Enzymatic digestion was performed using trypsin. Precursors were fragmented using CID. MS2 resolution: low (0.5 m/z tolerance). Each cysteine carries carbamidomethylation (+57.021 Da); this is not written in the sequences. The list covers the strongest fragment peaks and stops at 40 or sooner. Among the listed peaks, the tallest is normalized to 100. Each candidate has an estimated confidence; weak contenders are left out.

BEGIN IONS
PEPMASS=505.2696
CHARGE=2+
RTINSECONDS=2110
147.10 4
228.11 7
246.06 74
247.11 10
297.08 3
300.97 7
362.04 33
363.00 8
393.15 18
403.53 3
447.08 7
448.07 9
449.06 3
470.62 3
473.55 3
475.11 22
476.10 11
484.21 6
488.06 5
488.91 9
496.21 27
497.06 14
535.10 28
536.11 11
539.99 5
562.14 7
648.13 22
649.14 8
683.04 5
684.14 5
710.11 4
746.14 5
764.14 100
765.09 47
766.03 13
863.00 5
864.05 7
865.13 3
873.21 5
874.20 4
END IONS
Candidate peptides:
1) (pyro)-QIHLSSDVK 0.99
Modified residues: cyclisation to pyroglutamate on the N-terminus
Molecular formula: C44H72N12O15
Theoretical neutral mass: 1008.5240 Da
Precursor mass error: +0.6 ppm
Share of listed intensity explained: 77%
Backbone bonds with an ion: 7 of 8
Residues whose order the peaks leave open: Q1-I2
Assigned peaks: 147.10 is y1, 228.11 is y2-H2O, 246.06 is y2, 362.04 is b3, 363.00 is b3+i, 393.15 is y7²⁺, 447.08 is a4, 448.07 is y4, 449.06 is y4+i, 475.11 is b4, 496.21 is prec-H2O²⁺, 535.10 is y5, 536.11 is y5+i, 562.14 is b5, 648.13 is y6, 649.14 is b6, 746.14 is b7-H2O, 764.14 is b7, 765.09 is b7+i